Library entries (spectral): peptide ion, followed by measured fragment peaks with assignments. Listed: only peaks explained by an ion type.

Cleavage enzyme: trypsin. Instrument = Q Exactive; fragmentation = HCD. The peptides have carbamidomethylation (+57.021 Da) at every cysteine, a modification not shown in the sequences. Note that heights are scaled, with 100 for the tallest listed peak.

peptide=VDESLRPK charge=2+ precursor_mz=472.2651
129.103:45 [y1-H2O] 130.087:16 [y1-NH3]
147.113:26 [y1] 187.108:40 [a2]
215.103:48 [b2] 217.083:11 [ES internal]
226.155:8 [y2-H2O] 244.166:25 [y2]
245.078:14 [DE internal] 332.110:6 [DES internal]
356.212:14 [y6-H2O^2+] 357.225:12 [SLR internal]
400.268:17 [y3] 486.269:15 [ESLR internal]
513.353:22 [y4] 600.385:73 [y5]
711.417:17 [y6-H2O] 729.428:84 [y6]
826.443:8 [y7-H2O] 827.431:10 [y7-NH3]
844.455:100 [y7]
How sure: 99%